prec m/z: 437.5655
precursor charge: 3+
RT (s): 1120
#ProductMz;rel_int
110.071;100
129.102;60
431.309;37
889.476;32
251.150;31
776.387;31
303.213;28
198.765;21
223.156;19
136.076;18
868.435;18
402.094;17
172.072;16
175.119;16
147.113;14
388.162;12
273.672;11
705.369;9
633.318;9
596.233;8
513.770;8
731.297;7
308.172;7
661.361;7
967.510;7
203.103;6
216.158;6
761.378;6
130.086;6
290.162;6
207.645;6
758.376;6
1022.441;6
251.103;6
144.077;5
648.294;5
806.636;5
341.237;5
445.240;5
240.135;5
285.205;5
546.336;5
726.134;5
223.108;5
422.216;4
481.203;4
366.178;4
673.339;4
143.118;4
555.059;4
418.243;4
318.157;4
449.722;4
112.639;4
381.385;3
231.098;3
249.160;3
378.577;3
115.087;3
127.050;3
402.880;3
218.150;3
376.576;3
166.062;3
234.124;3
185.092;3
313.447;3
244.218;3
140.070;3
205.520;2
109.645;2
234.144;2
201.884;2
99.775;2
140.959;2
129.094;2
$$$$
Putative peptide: NGLHLDDDKRK [99%]
Mods: none; Matched intensity: 61%; Bond coverage: 9 of 10; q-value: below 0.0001; Neutral mass: 1309.675 Da
Labelled peaks: 110.071 H immonium; 129.102 y1-H2O; 130.086 y1-NH3; 144.077 a2; 147.113 y1; 172.072 b2; 207.645 y3-NH3^2; 216.158 y3^2; 223.156 internal LH-CO; 251.150 internal LH; 273.672 y4^2; 285.205 y2-H2O; 303.213 y2; 308.172 internal GLH; 366.178 internal HLD; 422.216 b4; 431.309 y3; 445.240 y7^2; 481.203 internal HLDD; 513.770 y8^2; 546.336 y4; 661.361 y5; 758.376 y6-H2O; 776.387 y6; 889.476 y7

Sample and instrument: The biological source of the sample is Schistosoma mansoni. Conditions of this sample: material: esophageal fragment; time: adult, 45 days after mouse infection. The digesting enzyme was trypsin.